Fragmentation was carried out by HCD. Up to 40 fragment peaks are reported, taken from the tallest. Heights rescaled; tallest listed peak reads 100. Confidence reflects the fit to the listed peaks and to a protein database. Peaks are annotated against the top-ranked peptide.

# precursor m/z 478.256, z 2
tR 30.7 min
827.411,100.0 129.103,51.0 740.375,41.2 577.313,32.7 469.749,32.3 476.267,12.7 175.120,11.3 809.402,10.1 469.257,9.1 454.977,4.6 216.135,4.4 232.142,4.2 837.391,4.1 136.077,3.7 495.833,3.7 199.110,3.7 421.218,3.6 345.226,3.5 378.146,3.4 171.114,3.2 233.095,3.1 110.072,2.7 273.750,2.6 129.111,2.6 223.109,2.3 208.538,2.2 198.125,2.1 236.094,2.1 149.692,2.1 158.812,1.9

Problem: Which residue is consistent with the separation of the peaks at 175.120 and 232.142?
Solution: The step is 57.022; glycine (G) has residue mass 57.021 and matches it.

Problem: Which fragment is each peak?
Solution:
* 175.12 = y1
* 232.14 = y2
* 345.23 = y3
* 476.27 = y4
* 577.31 = y5
* 740.38 = y6
* 827.41 = y7
* 216.14 = b2
* 809.40 = y7-18
* 198.13 = b2-18
* 199.11 = b2-17
* 171.11 = int(LG)
* 233.10 = int(TM)
* 136.08 = Y immonium

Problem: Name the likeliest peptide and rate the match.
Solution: KSYTMLGR [0.99]

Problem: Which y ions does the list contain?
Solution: y1, y2, y3, y4, y5, y6 and y7.